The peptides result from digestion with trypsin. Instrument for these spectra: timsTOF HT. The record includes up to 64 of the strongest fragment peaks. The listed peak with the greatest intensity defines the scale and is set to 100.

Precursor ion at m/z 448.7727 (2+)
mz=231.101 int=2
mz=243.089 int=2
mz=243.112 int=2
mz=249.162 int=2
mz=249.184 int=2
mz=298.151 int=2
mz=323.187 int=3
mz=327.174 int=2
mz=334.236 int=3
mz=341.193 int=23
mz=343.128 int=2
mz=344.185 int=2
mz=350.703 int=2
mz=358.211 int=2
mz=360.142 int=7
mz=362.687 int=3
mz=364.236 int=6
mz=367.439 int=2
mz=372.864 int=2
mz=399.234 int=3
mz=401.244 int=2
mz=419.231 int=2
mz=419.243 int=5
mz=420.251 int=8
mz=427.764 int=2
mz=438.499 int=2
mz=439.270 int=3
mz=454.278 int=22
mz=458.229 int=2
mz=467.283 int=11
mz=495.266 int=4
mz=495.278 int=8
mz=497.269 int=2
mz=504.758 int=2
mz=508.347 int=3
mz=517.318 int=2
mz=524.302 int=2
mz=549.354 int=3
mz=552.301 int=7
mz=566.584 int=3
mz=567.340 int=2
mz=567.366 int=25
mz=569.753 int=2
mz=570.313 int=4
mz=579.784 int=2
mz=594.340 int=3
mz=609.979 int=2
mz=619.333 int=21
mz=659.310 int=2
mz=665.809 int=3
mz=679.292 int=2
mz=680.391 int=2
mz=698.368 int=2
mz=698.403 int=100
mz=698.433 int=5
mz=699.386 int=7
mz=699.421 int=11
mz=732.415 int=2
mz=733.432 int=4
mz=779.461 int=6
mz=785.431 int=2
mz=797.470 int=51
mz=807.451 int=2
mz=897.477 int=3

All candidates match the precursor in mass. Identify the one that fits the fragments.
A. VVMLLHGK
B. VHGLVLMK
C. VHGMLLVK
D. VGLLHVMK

Answer: A
How many b and y ions match? 6 for A, 2 for B, 2 for C and 2 for D.

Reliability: secure
Peak assignments:
- 341.19: y3
- 364.24: internal-LLH
- 399.23: y7++
- 454.28: y4
- 495.28: internal-MLLH
- 567.37: y5
- 698.40: y6
- 797.47: y7